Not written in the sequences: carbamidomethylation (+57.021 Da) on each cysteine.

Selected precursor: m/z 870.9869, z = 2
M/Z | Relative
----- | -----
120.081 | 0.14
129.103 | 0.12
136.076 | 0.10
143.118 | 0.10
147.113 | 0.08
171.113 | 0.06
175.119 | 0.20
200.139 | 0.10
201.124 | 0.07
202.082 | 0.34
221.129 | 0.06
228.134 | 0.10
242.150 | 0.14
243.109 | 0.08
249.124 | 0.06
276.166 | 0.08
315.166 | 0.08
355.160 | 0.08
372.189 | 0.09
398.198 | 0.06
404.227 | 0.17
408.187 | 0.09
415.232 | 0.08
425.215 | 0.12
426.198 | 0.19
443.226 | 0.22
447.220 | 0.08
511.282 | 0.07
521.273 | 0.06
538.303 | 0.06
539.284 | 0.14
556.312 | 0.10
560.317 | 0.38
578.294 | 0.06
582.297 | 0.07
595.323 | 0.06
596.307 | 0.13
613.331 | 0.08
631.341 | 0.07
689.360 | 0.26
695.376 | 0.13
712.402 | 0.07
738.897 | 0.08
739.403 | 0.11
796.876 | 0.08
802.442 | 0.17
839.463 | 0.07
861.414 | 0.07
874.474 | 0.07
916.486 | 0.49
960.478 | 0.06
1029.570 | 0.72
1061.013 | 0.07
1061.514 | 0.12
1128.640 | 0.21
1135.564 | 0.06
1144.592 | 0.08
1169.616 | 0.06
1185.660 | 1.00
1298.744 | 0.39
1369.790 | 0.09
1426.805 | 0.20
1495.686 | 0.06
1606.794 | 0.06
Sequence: SNLGALGVLNLEGVQTR
Posterior probability: 0.99
Theoretical neutral mass: 1739.9530 Da | Explained intensity: 75% | Bond coverage: 14 of 16 | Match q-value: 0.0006 | Cleavage: one end was not made by the enzyme | Residues whose order the peaks leave open: S1-N2, G13-V14
Peak assignments: int LG-28 (143.12) | int LG (171.11) | y1 (175.12) | int NL-28 (200.14) | b2 (202.08) | int NL (228.13) | int LGA (242.15) | y2 (276.17) | b3 (315.17) | b4-17 (355.16) | b4 (372.19) | y3 (404.23) | a5 (415.23) | b5-18 (425.22) | b5-17 (426.20) | b5 (443.23) | b6-18 (538.30) | b6-17 (539.28) | b6 (556.31) | y5 (560.32) | b7-18 (595.32) | b7-17 (596.31) | b7 (613.33) | y6 (689.36) | b8-17 (695.38) | b8 (712.40) | y7 (802.44) | y8 (916.49) | y9 (1029.57) | y10 (1128.64) | y11 (1185.66) | y12 (1298.74) | y13 (1369.79) | y14 (1426.81)

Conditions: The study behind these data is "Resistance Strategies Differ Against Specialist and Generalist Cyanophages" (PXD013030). The proteins had been digested by trypsin. Fragmentation: HCD; instrument: Q Exactive.